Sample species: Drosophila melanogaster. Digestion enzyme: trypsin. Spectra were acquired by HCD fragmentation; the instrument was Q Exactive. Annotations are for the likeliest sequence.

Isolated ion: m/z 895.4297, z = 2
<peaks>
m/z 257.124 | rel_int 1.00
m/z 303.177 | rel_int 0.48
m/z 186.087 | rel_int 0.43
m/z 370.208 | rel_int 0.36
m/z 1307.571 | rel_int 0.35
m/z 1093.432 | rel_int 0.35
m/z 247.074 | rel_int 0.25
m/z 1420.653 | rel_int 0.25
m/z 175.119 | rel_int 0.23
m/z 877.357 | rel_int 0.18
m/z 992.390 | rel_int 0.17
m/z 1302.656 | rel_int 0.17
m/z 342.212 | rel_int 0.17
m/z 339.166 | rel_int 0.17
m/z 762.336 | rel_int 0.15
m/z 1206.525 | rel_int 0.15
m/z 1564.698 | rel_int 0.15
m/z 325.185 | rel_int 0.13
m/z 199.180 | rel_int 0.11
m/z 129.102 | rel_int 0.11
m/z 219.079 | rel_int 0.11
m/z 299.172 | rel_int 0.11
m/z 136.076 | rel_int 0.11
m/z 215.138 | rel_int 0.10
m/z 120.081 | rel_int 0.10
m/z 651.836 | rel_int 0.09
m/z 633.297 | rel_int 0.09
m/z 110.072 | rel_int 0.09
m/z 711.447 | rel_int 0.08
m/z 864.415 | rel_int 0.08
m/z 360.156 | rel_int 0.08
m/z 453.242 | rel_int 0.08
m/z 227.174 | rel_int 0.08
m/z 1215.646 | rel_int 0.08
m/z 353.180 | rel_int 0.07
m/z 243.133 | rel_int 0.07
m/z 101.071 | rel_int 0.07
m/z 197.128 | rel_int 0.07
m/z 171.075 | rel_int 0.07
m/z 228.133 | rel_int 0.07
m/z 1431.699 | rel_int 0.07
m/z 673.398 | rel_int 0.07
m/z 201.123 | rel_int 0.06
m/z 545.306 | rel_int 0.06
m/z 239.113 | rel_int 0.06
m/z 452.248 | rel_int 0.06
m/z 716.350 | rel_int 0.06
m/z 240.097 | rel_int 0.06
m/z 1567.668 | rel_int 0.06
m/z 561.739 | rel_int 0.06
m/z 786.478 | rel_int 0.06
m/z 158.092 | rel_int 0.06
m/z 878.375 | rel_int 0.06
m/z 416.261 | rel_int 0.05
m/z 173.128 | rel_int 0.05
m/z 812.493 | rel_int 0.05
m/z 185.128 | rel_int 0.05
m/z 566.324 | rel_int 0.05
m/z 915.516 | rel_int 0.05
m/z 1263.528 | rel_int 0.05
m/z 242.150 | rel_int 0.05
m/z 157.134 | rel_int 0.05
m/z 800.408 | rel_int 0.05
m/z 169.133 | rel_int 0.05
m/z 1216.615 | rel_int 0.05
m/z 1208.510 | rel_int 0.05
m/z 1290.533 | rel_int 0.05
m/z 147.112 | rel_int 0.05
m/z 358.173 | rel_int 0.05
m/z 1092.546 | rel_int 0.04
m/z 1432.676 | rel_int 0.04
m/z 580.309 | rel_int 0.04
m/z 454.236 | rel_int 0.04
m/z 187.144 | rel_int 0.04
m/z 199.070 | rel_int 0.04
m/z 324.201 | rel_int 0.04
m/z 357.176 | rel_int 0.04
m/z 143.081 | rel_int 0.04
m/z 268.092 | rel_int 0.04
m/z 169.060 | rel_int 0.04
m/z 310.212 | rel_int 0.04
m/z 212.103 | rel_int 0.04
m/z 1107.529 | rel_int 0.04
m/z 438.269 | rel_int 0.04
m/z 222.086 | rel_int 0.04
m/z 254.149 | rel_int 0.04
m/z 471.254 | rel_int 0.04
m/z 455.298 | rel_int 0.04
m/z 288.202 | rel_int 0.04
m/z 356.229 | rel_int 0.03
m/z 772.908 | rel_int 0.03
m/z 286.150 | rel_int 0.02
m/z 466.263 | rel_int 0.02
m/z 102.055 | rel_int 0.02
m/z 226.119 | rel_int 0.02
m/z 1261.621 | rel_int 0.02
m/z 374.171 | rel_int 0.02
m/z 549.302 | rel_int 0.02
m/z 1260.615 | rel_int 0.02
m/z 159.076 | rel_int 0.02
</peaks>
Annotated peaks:
- b3, 257.12
- y2, 303.18
- b2, 186.09
- b4, 370.21
- y11, 1307.57
- y9, 1093.43
- y12, 1420.65
- y1, 175.12
- y7, 877.36
- y8, 992.39
- a4, 342.21
- y6, 762.34
- y10, 1206.53
- int. II-CO, 199.18
- int. NAI, 299.17
- int. IT, 215.14
- y5, 633.30
- int. II, 227.17
- b4-NH3, 353.18
- imm Q, 101.07
- int. IT-H2O, 197.13
- b3-H2O, 239.11
- b3-NH3, 240.10
- a2, 158.09
- int. AI, 185.13
- b6-H2O, 566.32
- int. AI-CO, 157.13
- y11-NH3, 1290.53
- int. IT-CO, 187.14
- b2-NH3, 169.06
- y2-NH3, 286.15
- b5-NH3, 466.26
- imm E, 102.06
Leading candidate: ANAIITLTDDETNDQR
Chance of being right: 0.99
Modifications: none; Chemical formula: C72H120N22O31; Intensity explained: 57%; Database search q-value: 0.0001; From protein: FLICE-associated huge protein, isoform A (FLASH, Q7K0L8); Neutral mass: 1788.845 Da; Stretches of unproven order: A1-N2, T12-D14